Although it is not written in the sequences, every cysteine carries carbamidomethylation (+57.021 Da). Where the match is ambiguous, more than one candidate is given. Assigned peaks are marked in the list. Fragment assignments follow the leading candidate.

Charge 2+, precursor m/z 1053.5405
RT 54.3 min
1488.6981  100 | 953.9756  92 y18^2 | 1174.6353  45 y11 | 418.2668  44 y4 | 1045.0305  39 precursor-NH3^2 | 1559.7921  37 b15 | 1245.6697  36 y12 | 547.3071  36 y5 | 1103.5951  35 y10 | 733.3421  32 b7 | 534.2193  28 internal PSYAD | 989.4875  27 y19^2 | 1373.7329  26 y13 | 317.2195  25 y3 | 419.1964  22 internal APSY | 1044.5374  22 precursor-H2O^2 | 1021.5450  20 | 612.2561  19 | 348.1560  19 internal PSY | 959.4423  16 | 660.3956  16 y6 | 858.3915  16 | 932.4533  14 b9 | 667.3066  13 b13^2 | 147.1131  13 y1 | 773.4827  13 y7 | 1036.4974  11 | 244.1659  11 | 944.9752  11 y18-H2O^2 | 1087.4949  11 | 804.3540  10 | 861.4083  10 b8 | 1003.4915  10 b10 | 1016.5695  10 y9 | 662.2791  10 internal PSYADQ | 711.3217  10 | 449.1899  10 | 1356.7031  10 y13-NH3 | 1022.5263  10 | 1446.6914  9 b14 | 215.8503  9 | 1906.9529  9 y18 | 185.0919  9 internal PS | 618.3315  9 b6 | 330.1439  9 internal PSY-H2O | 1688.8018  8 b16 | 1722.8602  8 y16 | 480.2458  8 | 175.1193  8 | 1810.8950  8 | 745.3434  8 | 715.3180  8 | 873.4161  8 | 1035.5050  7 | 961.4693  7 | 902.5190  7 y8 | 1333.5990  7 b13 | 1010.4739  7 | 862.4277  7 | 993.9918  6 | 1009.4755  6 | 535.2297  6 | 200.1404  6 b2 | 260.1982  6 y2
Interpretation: KAPSYADQAASNELLETGIK
Estimated confidence: 99%
Other candidates: none
PTMs: none
Chemical formula: C91H148N24O33
Matched intensity: 69%
Backbone bonds with an ion: 17 of 19
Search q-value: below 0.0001
Precursor neutral mass: 2105.066 Da
Order not fixed by the main ion series: P3-S4, Y5-A6

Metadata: Proteolytic enzyme: trypsin. Spectra were acquired by HCD fragmentation; the instrument was Q Exactive HF-X.